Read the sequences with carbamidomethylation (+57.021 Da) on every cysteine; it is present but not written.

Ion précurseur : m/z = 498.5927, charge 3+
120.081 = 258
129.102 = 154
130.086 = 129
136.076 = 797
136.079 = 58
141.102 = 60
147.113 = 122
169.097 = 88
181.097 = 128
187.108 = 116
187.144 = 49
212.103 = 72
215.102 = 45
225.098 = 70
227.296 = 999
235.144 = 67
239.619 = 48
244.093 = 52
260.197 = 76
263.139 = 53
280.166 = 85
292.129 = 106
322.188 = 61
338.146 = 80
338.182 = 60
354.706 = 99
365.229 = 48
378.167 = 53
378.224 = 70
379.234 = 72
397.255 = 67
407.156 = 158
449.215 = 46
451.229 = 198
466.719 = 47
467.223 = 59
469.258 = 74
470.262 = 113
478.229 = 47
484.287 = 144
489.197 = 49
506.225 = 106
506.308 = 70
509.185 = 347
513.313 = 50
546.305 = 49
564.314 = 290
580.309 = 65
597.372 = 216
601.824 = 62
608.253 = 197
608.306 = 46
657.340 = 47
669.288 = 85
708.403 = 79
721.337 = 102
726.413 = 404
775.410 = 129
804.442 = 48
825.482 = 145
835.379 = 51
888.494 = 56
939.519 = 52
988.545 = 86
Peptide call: YQDVYVELSHIK
Confidence: very high, 99%
Share of listed intensity explained: 42%
Bonds covered: 10 of 11
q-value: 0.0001
Protein's organism: Homo sapiens
Measured neutral mass: 1492.756 Da
Interpreted peaks:
120.081 = 258 unknown
129.102 = 154 y1-H2O
130.086 = 129 y1-NH3
136.076 = 797 immonium Y
136.079 = 58 unknown
141.102 = 60 unknown
147.113 = 122 y1
169.097 = 88 unknown
181.097 = 128 unknown
187.108 = 116 unknown
187.144 = 49 unknown
212.103 = 72 unknown
215.102 = 45 unknown
225.098 = 70 unknown
227.296 = 999 unknown
235.144 = 67 unknown
239.619 = 48 unknown
244.093 = 52 unknown
260.197 = 76 y2
263.139 = 53 unknown
280.166 = 85 unknown
292.129 = 106 b2
322.188 = 61 unknown
338.146 = 80 unknown
338.182 = 60 int LSH
354.706 = 99 y6-H2O++
365.229 = 48 unknown
378.167 = 53 int DVY
378.224 = 70 unknown
379.234 = 72 unknown
397.255 = 67 y3
407.156 = 158 b3
449.215 = 46 unknown
451.229 = 198 unknown
466.719 = 47 unknown
467.223 = 59 int ELSH
469.258 = 74 unknown
470.262 = 113 unknown
478.229 = 47 a4
484.287 = 144 y4
489.197 = 49 b4-NH3
506.225 = 106 b4
506.308 = 70 unknown
509.185 = 347 unknown
513.313 = 50 unknown
546.305 = 49 unknown
564.314 = 290 unknown
580.309 = 65 unknown
597.372 = 216 y5
601.824 = 62 y10++
608.253 = 197 unknown
608.306 = 46 unknown
657.340 = 47 y11-NH3++
669.288 = 85 b5
708.403 = 79 y6-H2O
721.337 = 102 unknown
726.413 = 404 y6
775.410 = 129 unknown
804.442 = 48 unknown
825.482 = 145 y7
835.379 = 51 unknown
888.494 = 56 unknown
939.519 = 52 unknown
988.545 = 86 y8

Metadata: The sample was obtained from Homo sapiens. Digestion enzyme: trypsin. Instrument used: Orbitrap Exploris 480. Fragmentation used: HCD.